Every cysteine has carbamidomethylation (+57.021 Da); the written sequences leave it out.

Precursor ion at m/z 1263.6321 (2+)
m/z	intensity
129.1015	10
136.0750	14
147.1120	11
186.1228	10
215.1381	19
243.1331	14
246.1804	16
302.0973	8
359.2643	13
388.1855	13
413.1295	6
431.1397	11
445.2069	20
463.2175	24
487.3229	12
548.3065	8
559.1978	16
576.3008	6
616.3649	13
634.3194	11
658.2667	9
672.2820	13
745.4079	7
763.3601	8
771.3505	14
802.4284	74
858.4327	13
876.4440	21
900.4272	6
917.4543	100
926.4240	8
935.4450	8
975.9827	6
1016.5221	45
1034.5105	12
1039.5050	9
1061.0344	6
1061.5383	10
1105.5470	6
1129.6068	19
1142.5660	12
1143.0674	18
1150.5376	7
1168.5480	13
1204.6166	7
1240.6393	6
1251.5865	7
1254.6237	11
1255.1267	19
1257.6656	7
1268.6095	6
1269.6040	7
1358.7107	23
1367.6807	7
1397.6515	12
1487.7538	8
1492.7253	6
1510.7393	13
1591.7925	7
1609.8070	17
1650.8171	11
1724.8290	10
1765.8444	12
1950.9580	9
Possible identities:
1. EIYGLGKDYETQIVN[+0.9840]GEEQIVK, 0.99
PTMs: deamidation on N15
Molecular formula: C112H176N26O40
Calculated monoisotopic mass: 2525.2537 Da
Precursor mass error: -1.6 ppm
Share of listed intensity explained: 86%
From protein: Fibronectin type-III domain-containing protein (CLI71_05850, A0A2A6EFQ7)
Location: 171-192
Protein's organism: Prevotella intermedia
Precursor neutral mass: 2525.250 Da
Residues whose order the peaks leave open: E1-I2, G6-K7
Annotation:
ion	m/z
y1-H2O	129.10
imm(Y)	136.08
y1	147.11
int(GK)	186.12
a2	215.14
b2	243.13
y2	246.18
int(N[+0.9840]GE)	302.10
y3	359.26
b3-H2O	388.19
int(N[+0.9840]GEE)	431.14
b4-H2O	445.21
b4	463.22
y4	487.32
a5	548.31
b5	576.30
y5	616.36
y6	745.41
y7	802.43
b8-H2O	858.43
b8	876.44
y8-NH3	900.43
y8	917.45
y17²⁺	975.98
y9	1016.52
b9	1039.51
y19²⁺	1061.03
y19²⁺ M+1	1061.54
y10	1129.61
y20²⁺	1142.57
y20²⁺ M+1	1143.07
b10-H2O	1150.54
b10	1168.55
y11-NH3	1240.64
b11-H2O	1251.59
precursor-H2O²⁺	1254.62
precursor-NH3²⁺	1255.13
y11	1257.67
b11	1269.60
y12	1358.71
b12	1397.65
y13	1487.75
b13-H2O	1492.73
b13	1510.74
b14-H2O	1591.79
b14	1609.81
y14	1650.82
b15	1724.83
y15	1765.84
y17	1950.96

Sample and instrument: The biological material was derived from Prevotella intermedia ATCC 25611 = DSM 20706. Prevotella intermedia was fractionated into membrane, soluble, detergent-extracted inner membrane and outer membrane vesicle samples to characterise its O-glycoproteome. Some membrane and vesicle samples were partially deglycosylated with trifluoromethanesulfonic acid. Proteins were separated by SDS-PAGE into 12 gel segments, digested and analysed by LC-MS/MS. Conditions of this sample: strain: ATCC 25611. Digestion of the proteins employed trypsin. MS instrument: Orbitrap Fusion Lumos.